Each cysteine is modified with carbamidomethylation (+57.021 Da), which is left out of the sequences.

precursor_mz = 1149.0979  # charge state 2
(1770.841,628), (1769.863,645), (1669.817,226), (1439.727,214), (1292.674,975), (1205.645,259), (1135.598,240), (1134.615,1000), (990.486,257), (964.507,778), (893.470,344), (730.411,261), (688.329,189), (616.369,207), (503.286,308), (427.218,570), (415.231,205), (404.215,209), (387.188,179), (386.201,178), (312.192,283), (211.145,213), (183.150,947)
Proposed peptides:
1) FGLPITDNFSAGIAYNLVQEK: near certain
Formula: C106H161N25O32
Theoretical neutral mass: 2296.1739 Da
Error: +3.2 ppm
Intensity explained: 86%
Backbone bonds with an ion: 12 of 20
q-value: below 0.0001
Stretches of unproven order: F1-P4, T6-N8, G12-I13, Q19-K21
Explained peaks:
  183.150 internal LP-CO
  211.145 internal LP
  312.192 internal PIT
  386.201 y3-H2O
  387.188 y3-NH3
  404.215 y3
  415.231 b4
  427.218 internal PITD
  503.286 y4
  616.369 y5
  688.329 internal PITDNF
  730.411 y6
  893.470 y7
  964.507 y8
  1134.615 y10
  1205.645 y11
  1292.674 y12
  1439.727 y13
  1769.863 y16

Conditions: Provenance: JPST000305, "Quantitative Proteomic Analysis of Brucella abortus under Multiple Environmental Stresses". Organism of origin: Brucella abortus. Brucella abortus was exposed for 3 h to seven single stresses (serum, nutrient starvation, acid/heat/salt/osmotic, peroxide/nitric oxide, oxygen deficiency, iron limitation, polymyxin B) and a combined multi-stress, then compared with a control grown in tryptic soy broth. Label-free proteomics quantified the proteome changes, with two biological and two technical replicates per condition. Proteolysis was carried out with trypsin. Mass spectrometer used: Q Exactive.